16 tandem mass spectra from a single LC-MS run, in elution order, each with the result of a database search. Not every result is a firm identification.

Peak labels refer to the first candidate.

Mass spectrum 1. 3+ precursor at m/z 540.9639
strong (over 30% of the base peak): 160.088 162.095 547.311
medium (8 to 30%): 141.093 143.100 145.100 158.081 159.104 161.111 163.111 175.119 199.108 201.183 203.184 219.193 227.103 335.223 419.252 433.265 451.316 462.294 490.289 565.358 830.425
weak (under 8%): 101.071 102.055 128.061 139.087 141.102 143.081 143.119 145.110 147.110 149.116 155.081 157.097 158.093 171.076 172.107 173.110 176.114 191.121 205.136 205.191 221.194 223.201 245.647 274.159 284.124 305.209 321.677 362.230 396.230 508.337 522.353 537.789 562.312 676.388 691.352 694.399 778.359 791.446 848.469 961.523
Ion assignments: 102.055 Imm-E | 284.124 internal-GP(+15.99)P(+15.99) | 305.209 tag ion | 362.230 b(1) | 396.230 y(5)++ | 419.252 b(2) | 451.316 y(1) | 462.294 a(3) | 490.289 b(3) | 508.337 y(2) | 537.789 y(8)++ | 547.311 b(4) | 565.358 y(3) | 676.388 y(4)-H2O | 694.399 y(4) | 791.446 y(5) | 830.425 b(7) | 848.469 y(6) | 961.523 y(7)
Ranking:
#1 (+304.21)-GGAGP(+15.99)P(+15.99)GPEGGK(+304.21) - fairly high
Chemical formula: C55[13C]14H113N19[15N]2O23

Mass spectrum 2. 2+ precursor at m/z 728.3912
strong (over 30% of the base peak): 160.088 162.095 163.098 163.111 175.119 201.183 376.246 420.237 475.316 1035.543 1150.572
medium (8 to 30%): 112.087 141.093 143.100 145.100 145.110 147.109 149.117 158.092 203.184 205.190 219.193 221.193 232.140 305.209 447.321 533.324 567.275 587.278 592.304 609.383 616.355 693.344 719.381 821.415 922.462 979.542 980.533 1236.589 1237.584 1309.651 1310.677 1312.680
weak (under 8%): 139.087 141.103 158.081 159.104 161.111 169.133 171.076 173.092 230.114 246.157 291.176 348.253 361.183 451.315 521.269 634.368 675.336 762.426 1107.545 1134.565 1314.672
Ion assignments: 112.087 Imm-R-NH3 | 158.092 y(1)-NH3 | 175.119 y(1) | 246.157 y(2) | 420.237 b(1) | 521.269 y(5) | 533.324 b(2) | 592.304 y(6) | 616.355 b(3)-H2O | 634.368 b(3) | 675.336 y(7)-H2O | 693.344 y(7) | 719.381 p-NH3++ | 762.426 b(4) | 821.415 y(8) | 922.462 y(9) | 1035.543 y(10)
Ranking:
#1 (+304.21)-DLTQTASSTAR with an M+1 precursor - high
Chemical formula: C52[13C]7H103N18[15N]O23

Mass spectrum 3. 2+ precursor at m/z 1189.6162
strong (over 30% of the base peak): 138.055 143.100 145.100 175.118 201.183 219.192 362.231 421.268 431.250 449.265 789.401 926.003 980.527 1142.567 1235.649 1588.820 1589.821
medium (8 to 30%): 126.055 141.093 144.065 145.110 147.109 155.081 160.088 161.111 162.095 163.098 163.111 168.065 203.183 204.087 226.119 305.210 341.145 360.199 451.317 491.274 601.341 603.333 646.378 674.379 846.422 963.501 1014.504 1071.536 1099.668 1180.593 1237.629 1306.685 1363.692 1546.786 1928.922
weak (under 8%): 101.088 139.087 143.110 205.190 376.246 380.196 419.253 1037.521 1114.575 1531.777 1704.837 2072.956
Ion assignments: 155.081 internal-PG | 175.118 y(1) | 226.119 internal-PQ | 305.210 tag ion | 341.145 internal-PGAD | 360.199 y(3) | 362.231 b(1) | 421.268 a(2) | 431.250 b(2)-H2O | 449.265 b(2) | 601.341 y(6) | 603.333 b(4) | 646.378 a(5) | 674.379 b(5) | 789.401 b(6) | 846.422 b(7) | 963.501 y(10)-NH3 | 980.527 y(10) | 1014.504 b(9) | 1071.536 b(10) | 1114.575 a(11) | 1142.567 b(11) | 1180.593 p-NH3++ | 1235.649 y(13) | 1306.685 y(14) | 1363.692 y(15) | 1531.777 y(17) | 1588.820 y(18) | 1589.821 y(18) 13C | 1928.922 y(22)
Ranking:
#1 (+304.21)-GSPGADGPAGAPGTPGPQGIAGQR with an M+1 precursor - high
Chemical formula: C93[13C]7H161N32[15N]O34

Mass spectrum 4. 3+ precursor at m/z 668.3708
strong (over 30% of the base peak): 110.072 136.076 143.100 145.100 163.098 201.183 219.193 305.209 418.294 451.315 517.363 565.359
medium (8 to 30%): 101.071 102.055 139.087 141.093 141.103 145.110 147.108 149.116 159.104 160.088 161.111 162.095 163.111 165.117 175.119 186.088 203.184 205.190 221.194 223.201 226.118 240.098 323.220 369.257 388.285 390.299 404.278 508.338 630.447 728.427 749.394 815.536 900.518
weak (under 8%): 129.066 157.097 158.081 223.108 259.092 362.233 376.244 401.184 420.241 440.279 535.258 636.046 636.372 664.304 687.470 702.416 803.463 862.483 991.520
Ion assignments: 101.071 Imm-Q | 102.055 Imm-E | 136.076 Imm-Y | 305.209 tag ion | 390.299 a(1) | 418.294 b(1) | 451.315 y(1) | 508.338 y(2) | 517.363 b(2) | 565.359 y(3) | 630.447 b(3) | 687.470 b(4) | 728.427 y(4) | 815.536 b(5)
Ranking:
#1 (+304.21)-IVLGQEQDSYGGK(+304.21) with an M+1 precursor - fairly high
Chemical formula: C74[13C]14H144N22[15N]2O28

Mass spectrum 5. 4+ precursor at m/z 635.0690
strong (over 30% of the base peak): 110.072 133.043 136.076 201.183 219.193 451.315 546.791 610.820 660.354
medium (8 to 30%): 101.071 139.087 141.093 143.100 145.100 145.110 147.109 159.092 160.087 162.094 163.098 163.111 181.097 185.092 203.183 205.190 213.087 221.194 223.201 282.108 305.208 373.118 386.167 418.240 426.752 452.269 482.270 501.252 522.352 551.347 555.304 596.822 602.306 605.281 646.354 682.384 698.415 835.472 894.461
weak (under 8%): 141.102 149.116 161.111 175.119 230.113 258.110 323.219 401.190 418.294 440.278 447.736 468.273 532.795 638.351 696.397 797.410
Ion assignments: 101.071 Imm-Q | 110.072 Imm-H | 133.043 Imm-C(cam) | 136.076 Imm-Y | 185.092 internal-PD-CO | 213.087 internal-PD | 373.118 internal-C(+57.02)PD | 386.167 internal-QEQ | 418.240 b(4)++ | 447.736 y(5)++ | 451.315 y(1) | 482.270 b(5)++ | 522.352 y(2) | 546.791 b(6)++ | 551.347 b(2) | 602.306 b(7)-NH3++ | 610.820 b(7)++ | 660.354 b(8)++ | 682.384 y(3) | 698.415 b(3) | 797.410 y(4) | 835.472 b(4) | 894.461 y(5)
Ranking:
#1 (+304.21)-FVFHQEQVYC(+57.02)PDC(+57.02)AK(+304.21) with an M+1 precursor - high
Chemical formula: C100[13C]14H170N28[15N]2O31S2

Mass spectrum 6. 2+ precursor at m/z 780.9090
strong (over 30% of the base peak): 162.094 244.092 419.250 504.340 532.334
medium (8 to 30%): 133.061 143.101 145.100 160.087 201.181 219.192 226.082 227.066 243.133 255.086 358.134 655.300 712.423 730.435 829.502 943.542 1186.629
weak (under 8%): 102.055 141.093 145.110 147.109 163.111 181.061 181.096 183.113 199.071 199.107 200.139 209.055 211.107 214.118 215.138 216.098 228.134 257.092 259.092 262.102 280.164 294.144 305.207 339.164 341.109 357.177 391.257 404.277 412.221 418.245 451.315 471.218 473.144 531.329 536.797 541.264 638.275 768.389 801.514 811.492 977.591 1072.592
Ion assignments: 102.055 Imm-E | 133.061 y(1) | 181.096 internal-PT-H2O | 199.107 internal-PT | 200.139 internal-NL-CO | 214.118 internal-VN | 215.138 internal-LE-CO | 228.134 internal-NL | 243.133 internal-LE | 244.092 y(2)-H2O | 262.102 y(2) | 357.177 y(3)-H2O | 358.134 internal-NEN | 391.257 a(1) | 419.250 b(1) | 471.218 y(4)-H2O | 504.340 a(2) | 532.334 b(2) | 655.300 internal-PTVNEN | 712.423 b(4)-H2O | 730.435 b(4) | 801.514 a(5) | 811.492 b(5)-H2O | 829.502 b(5) | 943.542 b(6) | 1072.592 b(7) | 1186.629 b(8)
Ranking:
#1 (+304.21)-NIPTVNENLEN - high
Chemical formula: C59[13C]7H109N18[15N]O24

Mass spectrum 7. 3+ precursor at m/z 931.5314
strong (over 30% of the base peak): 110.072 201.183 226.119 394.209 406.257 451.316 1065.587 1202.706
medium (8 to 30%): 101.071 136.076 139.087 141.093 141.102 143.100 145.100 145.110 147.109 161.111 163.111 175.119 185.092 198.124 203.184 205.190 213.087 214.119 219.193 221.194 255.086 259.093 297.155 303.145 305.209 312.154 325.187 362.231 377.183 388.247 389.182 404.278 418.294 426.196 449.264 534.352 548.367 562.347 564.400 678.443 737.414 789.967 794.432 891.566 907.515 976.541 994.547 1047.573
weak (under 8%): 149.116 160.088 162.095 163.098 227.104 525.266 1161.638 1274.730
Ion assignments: 101.071 Imm-Q | 297.155 internal-APQ | 305.209 tag ion | 312.154 internal-PDV | 325.187 internal-PQV | 389.182 internal-PSFG | 406.257 b(1) | 426.196 internal-PDVN | 451.316 y(1) | 525.266 internal-PDVNV | 562.347 a(3) | 564.400 y(2) | 678.443 y(3) | 737.414 b(4) | 794.432 b(5) | 907.515 b(6) | 976.541 b(7)-H2O | 994.547 b(7) | 1047.573 b(8)-H2O | 1065.587 b(8) | 1202.706 y(8)
Ranking:
#1 (+304.21)-TPSFGISAPQVSIPDVNVNLK(+304.21) with an M+1 precursor - high
Chemical formula: C112[13C]14H207N31[15N]2O37

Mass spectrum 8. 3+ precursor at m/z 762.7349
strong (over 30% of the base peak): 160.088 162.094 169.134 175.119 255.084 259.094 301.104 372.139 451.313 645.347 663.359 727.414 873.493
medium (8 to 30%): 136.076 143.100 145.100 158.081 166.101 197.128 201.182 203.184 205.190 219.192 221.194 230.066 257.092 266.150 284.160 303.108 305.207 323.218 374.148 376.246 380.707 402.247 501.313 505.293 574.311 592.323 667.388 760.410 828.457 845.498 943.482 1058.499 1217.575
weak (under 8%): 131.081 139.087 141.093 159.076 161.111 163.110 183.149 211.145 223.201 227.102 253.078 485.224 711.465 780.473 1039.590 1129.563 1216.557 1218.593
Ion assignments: 175.119 y(1) | 266.150 internal-PVS-H2O | 284.160 internal-PVS | 376.246 b(1) | 402.247 y(3) | 501.313 y(4) | 505.293 b(2) | 574.311 b(3)-H2O | 592.323 b(3) | 645.347 b(4)-H2O | 663.359 b(4) | 727.414 y(6) | 760.410 b(5) | 828.457 y(7) | 845.498 a(6) | 873.493 b(6) | 943.482 y(8) | 1058.499 y(9) | 1129.563 y(10) | 1216.557 y(11)
Ranking:
#1 (+304.21)-AESAPLPVSADDTPEVLNR with an M+1 precursor - high
Chemical formula: C91[13C]7H161N26[15N]O35

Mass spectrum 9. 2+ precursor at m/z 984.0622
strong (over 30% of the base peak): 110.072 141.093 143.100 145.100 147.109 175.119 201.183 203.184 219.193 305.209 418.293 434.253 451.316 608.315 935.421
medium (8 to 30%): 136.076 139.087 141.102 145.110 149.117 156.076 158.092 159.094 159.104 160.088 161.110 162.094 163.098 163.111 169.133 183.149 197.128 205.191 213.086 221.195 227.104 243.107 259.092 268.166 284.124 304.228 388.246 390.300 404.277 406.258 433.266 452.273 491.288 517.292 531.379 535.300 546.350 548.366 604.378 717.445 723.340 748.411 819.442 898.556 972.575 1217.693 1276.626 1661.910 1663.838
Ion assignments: 158.092 y(1)-NH3 | 175.119 y(1) | 305.209 tag ion | 406.258 a(1) | 434.253 b(1) | 517.292 b(2)-H2O | 535.300 b(2) | 748.411 b(4) | 819.442 b(5) | 898.556 y(8) | 1217.693 y(11)
Ranking:
#1 (+304.21)-ETVNATFPVAIVMLR with an M+2 precursor - fairly high
Chemical formula: C82[13C]7H149N22[15N]O24S

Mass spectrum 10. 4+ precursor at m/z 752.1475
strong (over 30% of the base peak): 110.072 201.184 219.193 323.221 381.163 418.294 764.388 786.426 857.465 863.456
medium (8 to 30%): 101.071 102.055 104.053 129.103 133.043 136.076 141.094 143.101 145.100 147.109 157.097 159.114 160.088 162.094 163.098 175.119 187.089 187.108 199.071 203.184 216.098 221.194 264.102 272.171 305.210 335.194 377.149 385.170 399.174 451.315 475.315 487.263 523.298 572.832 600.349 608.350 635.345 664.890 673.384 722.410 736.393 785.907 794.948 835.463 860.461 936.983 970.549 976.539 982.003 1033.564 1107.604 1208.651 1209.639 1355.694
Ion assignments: 101.071 Imm-Q | 102.055 Imm-E | 110.072 Imm-H | 129.103 internal-GV-CO | 133.043 Imm-C(cam) | 157.097 internal-GV | 159.114 internal-VS-CO | 175.119 y(1) | 187.108 internal-VS | 216.098 internal-SQ | 272.171 y(2) | 305.210 tag ion | 418.294 b(1) | 475.315 b(2) | 487.263 y(4) | 600.349 y(5) | 635.345 b(3) | 736.393 a(4) | 764.388 b(4) | 785.907 y(13)++ | 786.426 y(6) | 835.463 a(5) | 857.465 y(7) | 863.456 b(5) | 970.549 y(8) | 976.539 b(6) | 1033.564 b(7) | 1107.604 y(9) | 1208.651 y(10)
Ranking:
#1 (+304.21)-LGC(+57.02)EVLGVSVDSQFTHLAWINTPR with an M+2 precursor - high
Chemical formula: C127[13C]7H211N36[15N]O39S

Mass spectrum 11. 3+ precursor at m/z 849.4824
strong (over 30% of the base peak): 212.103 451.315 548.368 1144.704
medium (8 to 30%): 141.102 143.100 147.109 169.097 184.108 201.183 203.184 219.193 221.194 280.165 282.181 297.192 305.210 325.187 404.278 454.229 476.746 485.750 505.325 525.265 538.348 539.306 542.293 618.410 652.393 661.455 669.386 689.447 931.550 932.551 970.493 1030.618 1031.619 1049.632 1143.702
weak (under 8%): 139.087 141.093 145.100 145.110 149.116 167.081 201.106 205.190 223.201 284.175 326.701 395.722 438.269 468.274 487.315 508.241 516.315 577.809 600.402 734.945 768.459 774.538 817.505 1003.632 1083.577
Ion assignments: 282.181 internal-ALP | 305.210 tag ion | 451.315 y(1) | 468.274 b(1) | 516.315 y(7)-H2O++ | 538.348 y(2) | 539.306 b(2) | 652.393 b(3) | 669.386 y(3) | 768.459 y(4) | 970.493 b(6) | 1031.619 y(7)-H2O | 1049.632 y(7) | 1083.577 b(7) | 1144.704 y(8)-H2O
Ranking:
#1 (+304.21)-YAIC(+57.02)SALAASALPALVMSK(+304.21) with an M+1 precursor - high
Chemical formula: C100[13C]14H193N27[15N]2O31S2

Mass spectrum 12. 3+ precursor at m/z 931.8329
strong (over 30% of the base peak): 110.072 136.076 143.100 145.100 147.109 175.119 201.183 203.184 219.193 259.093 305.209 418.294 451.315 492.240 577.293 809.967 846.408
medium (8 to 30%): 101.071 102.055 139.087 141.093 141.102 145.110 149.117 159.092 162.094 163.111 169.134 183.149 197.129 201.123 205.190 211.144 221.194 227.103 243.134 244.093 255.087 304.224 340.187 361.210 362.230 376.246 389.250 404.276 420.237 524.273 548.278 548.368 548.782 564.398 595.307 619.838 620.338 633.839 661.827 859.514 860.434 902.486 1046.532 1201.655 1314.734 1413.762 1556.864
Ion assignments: 102.055 Imm-E | 110.072 Imm-H | 159.092 Imm-W | 175.119 y(1) | 305.209 tag ion | 362.230 b(1) | 389.250 y(3) | 492.240 b(6)++ | 548.782 b(7)++ | 577.293 b(8)++ | 633.839 b(9)++ | 846.408 b(5) | 860.434 y(8) | 1046.532 y(9)
Ranking:
#1 (+304.21)-GPEEEHLGILGPVIWAEVGDTIR with an M+2 precursor - fairly high
Chemical formula: C119[13C]7H199N32[15N]O38

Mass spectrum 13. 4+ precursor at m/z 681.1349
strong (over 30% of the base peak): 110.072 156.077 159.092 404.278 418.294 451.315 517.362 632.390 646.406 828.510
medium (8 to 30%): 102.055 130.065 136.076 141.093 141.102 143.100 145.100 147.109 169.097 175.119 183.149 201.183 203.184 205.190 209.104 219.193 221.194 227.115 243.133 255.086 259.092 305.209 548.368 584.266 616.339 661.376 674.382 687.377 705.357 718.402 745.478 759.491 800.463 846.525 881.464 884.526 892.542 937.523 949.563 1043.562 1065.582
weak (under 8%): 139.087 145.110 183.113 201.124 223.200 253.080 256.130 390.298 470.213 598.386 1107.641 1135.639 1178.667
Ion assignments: 102.055 Imm-E | 110.072 Imm-H | 175.119 y(1) | 256.130 internal-PAS | 404.278 b(1) | 517.362 b(2) | 584.266 internal-PASAEQ | 616.339 y(6) | 646.406 b(3) | 687.377 y(7) | 759.491 b(4) | 800.463 y(8) | 828.510 b(5)-H2O | 846.525 b(5) | 881.464 y(17)++ | 937.523 y(9) | 1065.582 y(10) | 1178.667 y(11)
Ranking:
#1 (+304.21)-VLELSIPASAEQIQHLAGAIAER with an M+1 precursor - high
Chemical formula: C113[13C]7H202N33[15N]O37

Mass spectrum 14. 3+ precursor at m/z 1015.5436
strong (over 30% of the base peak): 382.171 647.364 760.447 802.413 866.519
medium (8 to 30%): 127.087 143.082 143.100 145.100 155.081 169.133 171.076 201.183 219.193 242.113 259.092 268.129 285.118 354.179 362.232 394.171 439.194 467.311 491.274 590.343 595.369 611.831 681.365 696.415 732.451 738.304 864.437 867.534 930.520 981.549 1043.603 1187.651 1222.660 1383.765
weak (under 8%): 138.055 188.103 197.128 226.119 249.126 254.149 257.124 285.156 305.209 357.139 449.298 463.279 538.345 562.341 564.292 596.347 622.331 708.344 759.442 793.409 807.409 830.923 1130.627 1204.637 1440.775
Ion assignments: 305.209 tag ion | 362.232 b(1) | 463.279 a(2) | 491.274 b(2) | 562.341 a(3) | 590.343 b(3) | 596.347 y(6) | 647.364 b(4)
Ranking:
#1 (+304.21)-GEVGAPGSK(+304.21)GEAGPTGPMGAMGPLGPR with an M+1 precursor - low

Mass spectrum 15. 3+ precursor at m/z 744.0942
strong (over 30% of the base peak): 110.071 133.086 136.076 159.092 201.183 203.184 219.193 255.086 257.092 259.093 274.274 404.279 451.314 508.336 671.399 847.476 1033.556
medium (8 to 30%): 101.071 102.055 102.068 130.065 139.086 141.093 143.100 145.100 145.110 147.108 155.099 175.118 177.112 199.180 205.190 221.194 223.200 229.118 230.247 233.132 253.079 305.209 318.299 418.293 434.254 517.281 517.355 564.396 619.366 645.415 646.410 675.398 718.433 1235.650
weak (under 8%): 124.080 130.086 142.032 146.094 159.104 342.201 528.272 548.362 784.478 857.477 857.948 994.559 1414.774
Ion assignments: 102.055 Imm-E | 136.076 Imm-Y | 159.092 Imm-W | 305.209 tag ion | 342.201 internal-LLD | 404.279 b(1) | 451.314 y(1) | 508.336 y(2) | 619.366 b(3) | 671.399 y(3) | 718.433 b(4) | 784.478 y(4) | 847.476 b(5) | 1033.556 b(6)
Ranking:
#1 (+304.21)-VTNVEWLLDALYGK(+304.21) with an M+1 precursor - high
Chemical formula: C90[13C]14H165N23[15N]2O28

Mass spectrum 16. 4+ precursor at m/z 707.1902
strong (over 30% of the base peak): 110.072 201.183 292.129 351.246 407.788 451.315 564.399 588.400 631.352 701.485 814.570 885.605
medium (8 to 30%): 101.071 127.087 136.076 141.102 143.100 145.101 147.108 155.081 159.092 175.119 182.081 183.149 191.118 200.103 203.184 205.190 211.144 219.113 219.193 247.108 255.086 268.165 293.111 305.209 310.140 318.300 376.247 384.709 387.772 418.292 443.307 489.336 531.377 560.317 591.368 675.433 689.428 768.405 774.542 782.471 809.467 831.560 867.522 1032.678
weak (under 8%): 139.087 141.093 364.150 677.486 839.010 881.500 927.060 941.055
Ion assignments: 159.092 Imm-W | 305.209 tag ion | 387.772 y(4)++ | 451.315 y(1) | 564.399 y(2) | 591.368 b(5)++ | 677.486 y(3) | 689.428 b(7)++ | 774.542 y(4) | 782.471 b(8)++ | 831.560 y(5) | 839.010 b(9)++ | 867.522 b(10)++ | 941.055 b(11)++
Ranking:
#1 (+304.21)-TTIEK(+304.21)PVWLGFLGPIIK(+304.21) with an M+1 precursor - high
Chemical formula: C115[13C]21H222N29[15N]3O31

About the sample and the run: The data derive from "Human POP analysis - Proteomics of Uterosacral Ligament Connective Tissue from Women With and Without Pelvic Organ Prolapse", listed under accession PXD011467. organism=Homo sapiens. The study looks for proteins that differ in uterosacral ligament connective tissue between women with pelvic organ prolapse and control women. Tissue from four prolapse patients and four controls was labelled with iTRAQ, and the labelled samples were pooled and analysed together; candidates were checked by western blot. Recorded for this sample: material: uterosacral ligament connective tissue. Enzyme: trypsin. Data were collected on Q Exactive.